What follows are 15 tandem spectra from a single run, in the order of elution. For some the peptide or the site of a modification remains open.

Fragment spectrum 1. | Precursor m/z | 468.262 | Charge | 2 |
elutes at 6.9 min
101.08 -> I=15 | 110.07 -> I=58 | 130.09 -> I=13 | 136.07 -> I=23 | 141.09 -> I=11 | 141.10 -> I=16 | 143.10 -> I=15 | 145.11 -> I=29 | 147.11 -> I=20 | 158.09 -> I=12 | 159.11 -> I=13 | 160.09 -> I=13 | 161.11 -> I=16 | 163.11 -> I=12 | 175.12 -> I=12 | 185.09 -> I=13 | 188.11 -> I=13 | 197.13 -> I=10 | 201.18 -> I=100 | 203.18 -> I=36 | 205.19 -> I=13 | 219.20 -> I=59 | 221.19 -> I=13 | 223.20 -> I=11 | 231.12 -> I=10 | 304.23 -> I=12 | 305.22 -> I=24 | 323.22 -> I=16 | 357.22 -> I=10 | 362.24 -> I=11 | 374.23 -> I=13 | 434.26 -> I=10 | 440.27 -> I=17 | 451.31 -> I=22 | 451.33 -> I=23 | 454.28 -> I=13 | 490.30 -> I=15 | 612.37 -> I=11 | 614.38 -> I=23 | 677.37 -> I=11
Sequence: unidentified

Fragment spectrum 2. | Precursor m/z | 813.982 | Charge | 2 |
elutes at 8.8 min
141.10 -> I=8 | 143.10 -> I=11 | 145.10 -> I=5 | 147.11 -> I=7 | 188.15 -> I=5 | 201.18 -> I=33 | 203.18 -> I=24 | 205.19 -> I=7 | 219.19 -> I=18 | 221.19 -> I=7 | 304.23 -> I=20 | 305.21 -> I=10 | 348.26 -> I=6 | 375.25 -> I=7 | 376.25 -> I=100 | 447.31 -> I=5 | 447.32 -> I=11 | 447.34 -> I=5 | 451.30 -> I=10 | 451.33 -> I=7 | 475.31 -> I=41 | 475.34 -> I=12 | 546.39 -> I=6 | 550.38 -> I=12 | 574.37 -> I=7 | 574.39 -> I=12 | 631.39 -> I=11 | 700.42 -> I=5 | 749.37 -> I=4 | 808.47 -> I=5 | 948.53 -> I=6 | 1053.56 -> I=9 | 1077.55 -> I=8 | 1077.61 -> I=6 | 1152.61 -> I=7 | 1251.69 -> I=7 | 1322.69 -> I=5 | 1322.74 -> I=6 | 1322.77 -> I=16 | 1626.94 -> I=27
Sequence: none found

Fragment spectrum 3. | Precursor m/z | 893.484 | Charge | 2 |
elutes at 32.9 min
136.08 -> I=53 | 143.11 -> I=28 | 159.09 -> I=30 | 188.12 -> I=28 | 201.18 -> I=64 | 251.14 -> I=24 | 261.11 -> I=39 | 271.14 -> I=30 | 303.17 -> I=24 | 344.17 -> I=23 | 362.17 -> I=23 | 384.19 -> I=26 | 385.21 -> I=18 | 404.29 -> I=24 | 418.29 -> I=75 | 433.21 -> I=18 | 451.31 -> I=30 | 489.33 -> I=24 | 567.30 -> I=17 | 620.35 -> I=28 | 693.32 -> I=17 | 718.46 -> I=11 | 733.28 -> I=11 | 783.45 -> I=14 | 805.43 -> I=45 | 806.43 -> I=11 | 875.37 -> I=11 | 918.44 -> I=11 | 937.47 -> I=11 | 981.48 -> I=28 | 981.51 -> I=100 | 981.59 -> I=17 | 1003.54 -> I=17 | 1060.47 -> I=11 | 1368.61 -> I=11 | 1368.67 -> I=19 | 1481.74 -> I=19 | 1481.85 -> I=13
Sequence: (+304.21)-LASGGDPTYAFNIR
Assignment confidence: 90%
Alternative assignments: none
Fragment ions:
| m/z | ion |
|---|---|
| 136.08 | imm. Y |
| 362.17 | PTY internal |
| 418.29 | b1 |
| 489.33 | b2 |
| 620.35 | y5 |
| 805.43 | b6 |
| 981.51 | y8 |
| 1003.54 | b8 |
| 1368.67 | y13 |
| 1481.74 | b12-NH3 |

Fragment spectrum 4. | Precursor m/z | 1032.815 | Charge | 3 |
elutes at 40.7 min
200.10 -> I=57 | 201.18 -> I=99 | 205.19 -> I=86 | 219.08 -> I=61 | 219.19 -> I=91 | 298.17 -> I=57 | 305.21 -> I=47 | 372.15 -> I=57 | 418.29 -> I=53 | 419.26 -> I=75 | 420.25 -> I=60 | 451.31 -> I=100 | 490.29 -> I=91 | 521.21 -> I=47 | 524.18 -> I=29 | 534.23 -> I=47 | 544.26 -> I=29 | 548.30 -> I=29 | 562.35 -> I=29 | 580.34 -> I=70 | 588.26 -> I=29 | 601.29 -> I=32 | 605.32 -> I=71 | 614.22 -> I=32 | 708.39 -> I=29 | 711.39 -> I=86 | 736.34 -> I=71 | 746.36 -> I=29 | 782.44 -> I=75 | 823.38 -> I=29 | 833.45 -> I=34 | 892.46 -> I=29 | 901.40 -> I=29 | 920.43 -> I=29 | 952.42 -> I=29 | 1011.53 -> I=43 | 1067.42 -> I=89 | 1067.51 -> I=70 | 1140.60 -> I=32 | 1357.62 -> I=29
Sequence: (+304.21)-NADMSEDMQQDAVDC(+57.02)ATQAMEK(+304.21)
Assignment confidence: 90%
Alternative assignments: none
Fragment ions:
| m/z | ion |
|---|---|
| 372.15 | QQD internal |
| 419.26 | b1 |
| 451.31 | y1 |
| 490.29 | b2 |
| 562.35 | y2-H2O |
| 605.32 | b3 |
| 711.39 | y3 |
| 782.44 | y4 |
| 823.38 | b5 |
| 892.46 | y5-H2O |
| 952.42 | b6 |
| 1011.53 | y6 |
| 1357.62 | y9 |

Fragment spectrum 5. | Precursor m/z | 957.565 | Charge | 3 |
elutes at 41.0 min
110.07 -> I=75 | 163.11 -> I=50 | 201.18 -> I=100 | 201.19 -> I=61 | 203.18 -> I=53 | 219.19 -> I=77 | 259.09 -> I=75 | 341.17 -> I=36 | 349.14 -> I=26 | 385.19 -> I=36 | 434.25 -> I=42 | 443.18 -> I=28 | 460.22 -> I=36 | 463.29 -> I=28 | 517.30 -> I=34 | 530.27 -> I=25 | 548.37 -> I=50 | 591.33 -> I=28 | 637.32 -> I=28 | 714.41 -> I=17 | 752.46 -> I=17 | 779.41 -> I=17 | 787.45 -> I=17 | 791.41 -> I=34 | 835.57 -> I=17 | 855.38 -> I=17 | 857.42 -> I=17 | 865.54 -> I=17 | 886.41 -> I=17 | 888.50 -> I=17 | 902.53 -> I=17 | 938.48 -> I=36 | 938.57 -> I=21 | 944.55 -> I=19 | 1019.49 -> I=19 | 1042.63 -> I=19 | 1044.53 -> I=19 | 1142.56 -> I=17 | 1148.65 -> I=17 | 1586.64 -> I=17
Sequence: (+304.21)-ELEDFK(+304.21)LQHGSILGFPK(+304.21)
Assignment confidence: 90%
Alternative assignments: none
Fragment ions:
| m/z | ion |
|---|---|
| 110.07 | imm. H |
| 434.25 | b1 |
| 548.37 | y2 |
| 752.46 | y4 |
| 791.41 | b4 |
| 865.54 | y5 |
| 938.48 | b5 |

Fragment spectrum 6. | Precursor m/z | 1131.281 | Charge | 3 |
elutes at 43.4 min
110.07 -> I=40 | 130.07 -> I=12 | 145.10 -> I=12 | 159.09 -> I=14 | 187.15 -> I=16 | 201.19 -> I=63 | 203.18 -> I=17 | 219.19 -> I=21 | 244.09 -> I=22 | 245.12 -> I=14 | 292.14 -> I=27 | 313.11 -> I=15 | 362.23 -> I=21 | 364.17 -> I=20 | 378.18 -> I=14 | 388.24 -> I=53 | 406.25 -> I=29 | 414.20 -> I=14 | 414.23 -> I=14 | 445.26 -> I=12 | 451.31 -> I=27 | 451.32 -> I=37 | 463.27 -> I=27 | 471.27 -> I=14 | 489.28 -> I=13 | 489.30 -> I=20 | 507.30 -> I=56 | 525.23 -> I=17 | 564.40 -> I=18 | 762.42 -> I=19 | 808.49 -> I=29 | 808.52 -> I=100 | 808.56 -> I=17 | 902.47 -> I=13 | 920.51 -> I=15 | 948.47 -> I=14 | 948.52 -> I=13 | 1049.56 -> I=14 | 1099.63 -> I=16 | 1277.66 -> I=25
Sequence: (+304.21)-TTPTGWTLDQC(+57.02)IQTGVDNPGHPFIK(+304.21)
Assignment confidence: 90%
Alternative assignments: none
Fragment ions:
| m/z | ion |
|---|---|
| 110.07 | imm. H |
| 159.09 | imm. W |
| 244.09 | DQ internal |
| 292.14 | PGH internal |
| 406.25 | b1 |
| 451.32 | y1 |
| 489.30 | b2-H2O |
| 507.30 | b2 |
| 564.40 | y2 |
| 762.42 | b5 |
| 808.52 | y4 |
| 920.51 | a6 |
| 948.52 | b6 |
| 1049.56 | b7 |
| 1099.63 | y7 |
| 1277.66 | b9 |

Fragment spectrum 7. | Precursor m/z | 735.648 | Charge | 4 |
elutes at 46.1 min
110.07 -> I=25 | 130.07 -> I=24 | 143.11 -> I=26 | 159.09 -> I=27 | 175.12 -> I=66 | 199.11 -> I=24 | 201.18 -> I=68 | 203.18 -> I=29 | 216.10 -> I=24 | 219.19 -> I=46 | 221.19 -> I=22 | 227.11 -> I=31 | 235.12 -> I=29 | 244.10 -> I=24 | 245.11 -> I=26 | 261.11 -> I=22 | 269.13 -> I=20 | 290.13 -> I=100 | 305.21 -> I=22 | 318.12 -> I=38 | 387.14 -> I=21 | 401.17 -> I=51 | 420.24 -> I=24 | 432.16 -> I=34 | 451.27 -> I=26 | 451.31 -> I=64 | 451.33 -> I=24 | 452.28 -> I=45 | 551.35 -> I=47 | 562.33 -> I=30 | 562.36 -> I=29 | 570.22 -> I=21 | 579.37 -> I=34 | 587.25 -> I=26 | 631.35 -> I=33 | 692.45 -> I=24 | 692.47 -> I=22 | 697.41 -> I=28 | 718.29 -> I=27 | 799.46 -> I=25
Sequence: (+304.21)-FVFTPHVEPEC(+57.02)LSESAILQK(+304.21)
Assignment confidence: 90%
Alternative assignments: none
Fragment ions:
| m/z | ion |
|---|---|
| 110.07 | imm. H |
| 387.14 | PEC(+57.02) internal |
| 451.33 | y1 |
| 452.28 | b1 |
| 551.35 | b2 |
| 562.36 | y2-NH3 |
| 579.37 | y2 |
| 587.25 | PEC(+57.02)LS internal |
| 631.35 | b8++ |
| 692.47 | y3 |
| 799.46 | b4 |

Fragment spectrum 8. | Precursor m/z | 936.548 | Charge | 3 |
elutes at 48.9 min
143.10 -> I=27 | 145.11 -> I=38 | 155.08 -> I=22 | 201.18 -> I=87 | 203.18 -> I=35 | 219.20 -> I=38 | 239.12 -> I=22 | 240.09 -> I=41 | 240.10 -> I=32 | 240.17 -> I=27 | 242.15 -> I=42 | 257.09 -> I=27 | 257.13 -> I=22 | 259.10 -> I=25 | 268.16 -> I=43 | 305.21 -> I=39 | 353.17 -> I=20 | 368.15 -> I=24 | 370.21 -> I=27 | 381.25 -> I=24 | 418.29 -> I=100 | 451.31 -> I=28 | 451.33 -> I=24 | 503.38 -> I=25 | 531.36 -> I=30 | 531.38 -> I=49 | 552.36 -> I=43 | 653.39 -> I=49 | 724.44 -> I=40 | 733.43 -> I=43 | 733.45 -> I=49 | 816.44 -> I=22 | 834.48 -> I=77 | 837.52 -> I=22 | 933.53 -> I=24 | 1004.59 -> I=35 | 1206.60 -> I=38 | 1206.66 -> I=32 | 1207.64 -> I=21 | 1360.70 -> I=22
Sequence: (+304.21)-LLSDTVASDPGILQQQLATTK(+304.21)
Assignment confidence: 90%
Alternative assignments: none
Fragment ions:
| m/z | ion |
|---|---|
| 268.16 | PGI internal |
| 305.21 | whole tag |
| 370.21 | LQQ internal |
| 418.29 | b1 |
| 451.31 | y1 |
| 503.38 | a2 |
| 531.38 | b2 |
| 552.36 | y2 |
| 724.44 | y4 |
| 733.45 | b4 |
| 834.48 | b5 |
| 837.52 | y5 |
| 933.53 | b6 |
| 1004.59 | b7 |
| 1206.66 | b9 |
| 1360.70 | b11 |

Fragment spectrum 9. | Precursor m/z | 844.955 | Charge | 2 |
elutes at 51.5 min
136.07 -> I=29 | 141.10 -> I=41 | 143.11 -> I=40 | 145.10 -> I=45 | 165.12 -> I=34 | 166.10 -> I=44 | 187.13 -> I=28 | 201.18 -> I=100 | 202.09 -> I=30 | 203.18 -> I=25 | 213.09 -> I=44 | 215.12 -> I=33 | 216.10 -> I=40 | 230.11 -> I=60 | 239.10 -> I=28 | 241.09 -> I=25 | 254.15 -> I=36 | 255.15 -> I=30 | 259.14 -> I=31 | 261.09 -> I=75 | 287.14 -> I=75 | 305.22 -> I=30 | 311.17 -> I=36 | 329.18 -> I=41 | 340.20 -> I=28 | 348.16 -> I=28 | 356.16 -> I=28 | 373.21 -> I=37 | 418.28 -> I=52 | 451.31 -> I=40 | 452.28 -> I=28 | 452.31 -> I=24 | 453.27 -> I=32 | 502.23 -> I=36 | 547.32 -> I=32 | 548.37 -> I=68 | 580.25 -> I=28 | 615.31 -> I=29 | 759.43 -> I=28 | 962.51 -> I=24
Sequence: no reliable match

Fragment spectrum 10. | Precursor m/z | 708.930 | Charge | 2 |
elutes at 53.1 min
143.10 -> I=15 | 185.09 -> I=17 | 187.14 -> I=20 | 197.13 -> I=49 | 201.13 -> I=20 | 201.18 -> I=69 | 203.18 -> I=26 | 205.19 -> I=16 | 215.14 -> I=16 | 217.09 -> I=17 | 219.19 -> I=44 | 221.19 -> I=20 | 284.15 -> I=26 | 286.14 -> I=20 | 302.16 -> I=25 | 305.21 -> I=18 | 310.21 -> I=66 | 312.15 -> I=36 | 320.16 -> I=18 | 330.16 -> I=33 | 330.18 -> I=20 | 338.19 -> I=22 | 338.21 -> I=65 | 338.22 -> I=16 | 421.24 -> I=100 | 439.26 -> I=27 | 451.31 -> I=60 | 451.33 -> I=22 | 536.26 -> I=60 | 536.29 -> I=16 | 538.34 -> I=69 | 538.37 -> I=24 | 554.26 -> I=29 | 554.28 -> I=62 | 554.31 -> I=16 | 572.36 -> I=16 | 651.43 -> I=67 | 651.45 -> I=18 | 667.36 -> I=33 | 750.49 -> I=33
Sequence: none found

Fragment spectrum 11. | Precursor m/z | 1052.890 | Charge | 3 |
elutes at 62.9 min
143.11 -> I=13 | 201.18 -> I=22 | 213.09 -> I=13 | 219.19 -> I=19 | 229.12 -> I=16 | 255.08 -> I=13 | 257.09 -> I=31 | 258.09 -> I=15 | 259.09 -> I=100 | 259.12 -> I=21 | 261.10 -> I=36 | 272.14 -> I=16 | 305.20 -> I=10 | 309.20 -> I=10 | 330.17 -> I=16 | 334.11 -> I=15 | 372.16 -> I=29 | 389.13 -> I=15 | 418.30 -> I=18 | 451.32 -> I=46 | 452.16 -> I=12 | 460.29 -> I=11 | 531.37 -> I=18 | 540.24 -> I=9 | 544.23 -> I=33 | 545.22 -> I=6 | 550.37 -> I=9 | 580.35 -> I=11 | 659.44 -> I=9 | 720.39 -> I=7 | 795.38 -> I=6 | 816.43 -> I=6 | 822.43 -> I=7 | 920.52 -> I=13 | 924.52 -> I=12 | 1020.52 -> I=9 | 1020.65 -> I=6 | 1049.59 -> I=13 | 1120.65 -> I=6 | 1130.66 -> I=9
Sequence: (+304.21)-ILQSSSEVGYDAM(+15.99)LGDFVNMVEK(+304.21)
Assignment confidence: 80%
Alternative assignments: (+304.21)-ILQSSSEVGYDAMLGDFVNM(+15.99)VEK(+304.21) 5%
The peaks do not settle the modification site.
Fragment ions (best match):
| m/z | ion |
|---|---|
| 418.30 | b1 |
| 451.32 | y1 |
| 580.35 | y2 |
| 659.44 | b3 |
| 920.52 | b6 |
| 924.52 | y5 |
| 1049.59 | b7 |

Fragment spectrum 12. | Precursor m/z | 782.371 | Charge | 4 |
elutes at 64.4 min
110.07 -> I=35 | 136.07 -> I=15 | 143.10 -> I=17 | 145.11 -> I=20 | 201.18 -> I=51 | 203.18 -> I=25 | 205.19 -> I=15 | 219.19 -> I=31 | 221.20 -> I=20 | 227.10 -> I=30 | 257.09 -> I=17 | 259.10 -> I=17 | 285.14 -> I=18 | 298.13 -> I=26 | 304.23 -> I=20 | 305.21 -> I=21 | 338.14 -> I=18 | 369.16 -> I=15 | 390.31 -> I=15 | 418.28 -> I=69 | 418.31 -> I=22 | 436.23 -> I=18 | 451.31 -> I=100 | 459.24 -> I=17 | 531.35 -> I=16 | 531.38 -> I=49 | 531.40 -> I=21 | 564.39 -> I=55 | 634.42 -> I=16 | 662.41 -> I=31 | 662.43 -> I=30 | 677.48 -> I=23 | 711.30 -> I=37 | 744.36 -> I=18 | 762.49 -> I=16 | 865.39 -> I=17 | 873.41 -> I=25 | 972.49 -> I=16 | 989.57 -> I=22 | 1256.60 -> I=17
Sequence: (+304.21)-MC(+57.02)DPGM(+15.99)TAFEPEALGNLVEGLDFHR
Assignment confidence: 60%
Alternative assignments: none
Fragment ions:
| m/z | ion |
|---|---|
| 110.07 | imm. H |
| 459.24 | y3 |
| 711.30 | b3 |
| 865.39 | b5 |
| 873.41 | y7 |
| 972.49 | y8 |

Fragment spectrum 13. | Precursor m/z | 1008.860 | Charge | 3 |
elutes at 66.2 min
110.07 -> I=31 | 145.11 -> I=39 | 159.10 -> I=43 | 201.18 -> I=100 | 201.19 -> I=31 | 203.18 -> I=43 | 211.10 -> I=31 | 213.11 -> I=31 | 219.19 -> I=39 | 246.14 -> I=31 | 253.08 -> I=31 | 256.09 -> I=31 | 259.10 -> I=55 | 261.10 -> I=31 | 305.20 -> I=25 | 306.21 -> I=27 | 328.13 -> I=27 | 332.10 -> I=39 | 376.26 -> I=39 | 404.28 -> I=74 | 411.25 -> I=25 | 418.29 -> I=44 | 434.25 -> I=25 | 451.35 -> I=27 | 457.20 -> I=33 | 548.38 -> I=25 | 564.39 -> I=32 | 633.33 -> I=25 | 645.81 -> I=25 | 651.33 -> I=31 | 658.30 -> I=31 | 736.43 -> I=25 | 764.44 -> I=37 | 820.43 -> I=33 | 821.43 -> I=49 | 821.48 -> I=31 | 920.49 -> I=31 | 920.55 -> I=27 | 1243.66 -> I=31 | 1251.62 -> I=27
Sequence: (+304.21)-VSC(+57.02)LGVTDDGMAVATGSWDSFLK(+304.21)
Assignment confidence: 90%
Alternative assignments: none
Fragment ions:
| m/z | ion |
|---|---|
| 404.28 | b1 |
| 564.39 | y2 |
| 633.33 | b3-H2O |
| 736.43 | a4 |
| 764.44 | b4 |
| 821.43 | b5 |
| 1243.66 | y8 |
| 1251.62 | b9 |

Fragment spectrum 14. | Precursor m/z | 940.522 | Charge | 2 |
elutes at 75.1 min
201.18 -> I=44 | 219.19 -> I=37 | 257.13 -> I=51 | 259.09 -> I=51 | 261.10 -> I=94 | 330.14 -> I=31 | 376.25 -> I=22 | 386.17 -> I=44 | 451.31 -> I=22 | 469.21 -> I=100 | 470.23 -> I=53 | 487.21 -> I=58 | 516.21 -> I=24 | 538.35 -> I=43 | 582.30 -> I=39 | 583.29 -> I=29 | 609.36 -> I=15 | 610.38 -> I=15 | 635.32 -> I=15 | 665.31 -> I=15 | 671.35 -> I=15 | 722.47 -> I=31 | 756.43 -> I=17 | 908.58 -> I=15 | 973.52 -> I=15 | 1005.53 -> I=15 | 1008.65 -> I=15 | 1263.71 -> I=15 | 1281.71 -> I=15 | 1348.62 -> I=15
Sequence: none found

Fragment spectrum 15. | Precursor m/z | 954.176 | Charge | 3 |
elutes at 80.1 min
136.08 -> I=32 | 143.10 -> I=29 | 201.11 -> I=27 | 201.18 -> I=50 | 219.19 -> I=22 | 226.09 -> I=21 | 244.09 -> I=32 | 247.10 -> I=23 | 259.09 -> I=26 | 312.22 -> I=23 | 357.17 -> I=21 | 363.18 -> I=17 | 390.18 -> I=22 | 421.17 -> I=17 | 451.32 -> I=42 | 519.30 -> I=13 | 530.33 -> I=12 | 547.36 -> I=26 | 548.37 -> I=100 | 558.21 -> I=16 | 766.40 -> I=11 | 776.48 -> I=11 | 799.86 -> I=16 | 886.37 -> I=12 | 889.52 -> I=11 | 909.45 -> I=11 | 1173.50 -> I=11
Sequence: no confident match

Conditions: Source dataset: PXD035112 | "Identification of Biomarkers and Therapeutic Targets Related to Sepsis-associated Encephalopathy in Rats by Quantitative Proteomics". Material from Rattus norvegicus was analysed. The study looks for brain proteins altered in sepsis-associated encephalopathy in a rat model. Rats got cecal ligation and puncture (CLP) or sham surgery, whole brains were taken 24 h later, and pooled brain lysates from both groups were compared by isobaric-labelled quantitative proteomics. Whole brains (3 pooled per tube) lysed in SDS buffer, reduced, alkylated, trypsin digested, iTRAQ 8-plex labelled, high-pH reversed-phase fractionated into 12 fractions, nano-LC C18 with data-dependent acquisition on a TripleTOF 5600. Sample details: strain: Sprague-Dawley; material: whole brain tissue; time: 24 h after surgery; mixed groups: cecal ligation and puncture sepsis and sham surgery. The proteins had been digested by trypsin. The measurements were made on TripleTOF 5600.